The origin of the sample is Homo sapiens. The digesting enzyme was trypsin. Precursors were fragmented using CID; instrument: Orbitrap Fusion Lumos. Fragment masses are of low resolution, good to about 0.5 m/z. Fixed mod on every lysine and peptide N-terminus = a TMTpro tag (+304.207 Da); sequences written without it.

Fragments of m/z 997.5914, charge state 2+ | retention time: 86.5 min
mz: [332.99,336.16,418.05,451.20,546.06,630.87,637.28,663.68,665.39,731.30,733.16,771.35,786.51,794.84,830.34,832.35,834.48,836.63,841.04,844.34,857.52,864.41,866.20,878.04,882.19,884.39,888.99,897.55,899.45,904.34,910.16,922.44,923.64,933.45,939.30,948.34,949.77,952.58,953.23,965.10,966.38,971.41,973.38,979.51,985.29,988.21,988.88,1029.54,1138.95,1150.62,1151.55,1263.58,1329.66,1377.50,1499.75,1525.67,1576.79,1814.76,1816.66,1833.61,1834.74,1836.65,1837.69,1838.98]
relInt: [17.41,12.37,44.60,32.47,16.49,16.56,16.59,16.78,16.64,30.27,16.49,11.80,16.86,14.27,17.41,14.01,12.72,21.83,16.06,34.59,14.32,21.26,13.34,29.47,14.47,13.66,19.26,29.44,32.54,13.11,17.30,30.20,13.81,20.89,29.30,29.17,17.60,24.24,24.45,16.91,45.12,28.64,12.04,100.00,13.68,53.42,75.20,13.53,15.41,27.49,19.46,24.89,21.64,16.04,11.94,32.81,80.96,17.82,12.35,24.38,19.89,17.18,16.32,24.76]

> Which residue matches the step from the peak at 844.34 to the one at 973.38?
The gap is 129.04, which matches glutamate (E), residue mass 129.04.

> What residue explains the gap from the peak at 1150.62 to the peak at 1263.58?
Spacing 112.96 -> leucine or isoleucine (L/I), residue mass 113.08.

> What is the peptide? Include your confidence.
IAQNLELNETIK 0.99

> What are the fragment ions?
m/z 1576.79: y11
m/z 988.88: p-H2O^2
m/z 418.05: b1
m/z 844.34: b5
m/z 1525.67: b11-H2O
m/z 451.20: y1
m/z 731.30: b4
m/z 1150.62: y7
m/z 1263.58: y8
m/z 1329.66: b9
m/z 1151.55: y7 13C
m/z 665.39: y3
m/z 973.38: b6

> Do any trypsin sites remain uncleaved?
Missed sites: 0.

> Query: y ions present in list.
y1, y3, y7, y8 and y11.

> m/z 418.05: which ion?
The identity of the m/z 418.05 peak is b1: the first residue (I), charge 1+.

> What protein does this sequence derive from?
Kinesin-like protein KIF11 (KIF11, P52732), residues 892 to 903.